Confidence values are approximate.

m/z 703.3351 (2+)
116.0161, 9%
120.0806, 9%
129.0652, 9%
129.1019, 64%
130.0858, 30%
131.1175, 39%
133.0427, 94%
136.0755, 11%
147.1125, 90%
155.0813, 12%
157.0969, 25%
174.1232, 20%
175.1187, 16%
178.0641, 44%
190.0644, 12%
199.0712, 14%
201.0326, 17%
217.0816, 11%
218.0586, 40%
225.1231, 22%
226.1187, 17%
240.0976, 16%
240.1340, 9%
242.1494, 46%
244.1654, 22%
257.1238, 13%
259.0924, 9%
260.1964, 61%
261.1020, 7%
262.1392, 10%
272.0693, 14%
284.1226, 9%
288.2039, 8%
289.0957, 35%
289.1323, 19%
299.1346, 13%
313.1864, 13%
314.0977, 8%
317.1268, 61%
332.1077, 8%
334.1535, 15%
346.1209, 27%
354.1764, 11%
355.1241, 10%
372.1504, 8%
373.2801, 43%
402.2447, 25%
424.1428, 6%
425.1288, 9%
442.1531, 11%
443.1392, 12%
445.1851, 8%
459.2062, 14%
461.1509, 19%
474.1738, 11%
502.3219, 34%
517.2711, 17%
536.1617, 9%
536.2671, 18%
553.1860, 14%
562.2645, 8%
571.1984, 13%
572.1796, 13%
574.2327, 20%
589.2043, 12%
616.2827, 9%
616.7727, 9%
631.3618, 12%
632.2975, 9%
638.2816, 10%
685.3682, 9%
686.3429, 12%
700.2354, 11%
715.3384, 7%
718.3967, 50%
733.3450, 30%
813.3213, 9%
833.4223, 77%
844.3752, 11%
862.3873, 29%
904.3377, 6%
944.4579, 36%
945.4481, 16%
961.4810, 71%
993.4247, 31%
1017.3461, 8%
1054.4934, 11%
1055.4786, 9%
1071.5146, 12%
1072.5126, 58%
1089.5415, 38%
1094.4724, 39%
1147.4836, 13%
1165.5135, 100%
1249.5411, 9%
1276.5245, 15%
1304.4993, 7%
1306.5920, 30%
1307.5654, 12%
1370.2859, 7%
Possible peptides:
* VGC[+57.0215]QQDSEELLK (0.99)
Elemental formula: C57H96N16O23S
Calculated mass: 1404.6555 Da
Mass error: +0.1 ppm
Explained intensity: 47%
Protein: Ubiquitin-like modifier-activating enzyme 6 (UBA6, A0AVT1)
Residues: 345-356
Taxon: Homo sapiens
Observed mass: 1404.656 Da
Residues the ladder does not order: none
What each peak is: y1 = 147.1125; y2 = 260.1964; y3 = 373.2801; y4 = 502.3219; y5 = 631.3618; y6 = 718.3967; y7 = 833.4223; y8 = 961.4810; y9 = 1089.5415; y11 = 1306.5920; b2 = 157.0969; b3 = 317.1268; b4 = 445.1851; b8 = 904.3377; y1-NH3 = 130.0858; y8-NH3 = 944.4579; y9-NH3 = 1072.5126; y9-H2O^2+ = 536.2671; y10-H2O^2+ = 616.2827; y10-NH3^2+ = 616.7727; a2 = 129.1019; a3 = 289.1323; int DSE-H2O = 314.0977; int DSE = 332.1077; int SEE = 346.1209; int QQD = 372.1504; int SEEL = 459.2062; int DSEE = 461.1509; int GC[+57.0215]QQ = 474.1738; Imm-C(cam) = 133.0427

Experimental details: Taxonomy: Homo sapiens. Sample details: clinical group: histologically normal; time: adult; material: B cells; extract: basic reversed-phase peptide fractionation; method: basic reversed-phase fractionation, LTQ Orbitrap Elite; fraction: 17. Fragmentation technique: HCD.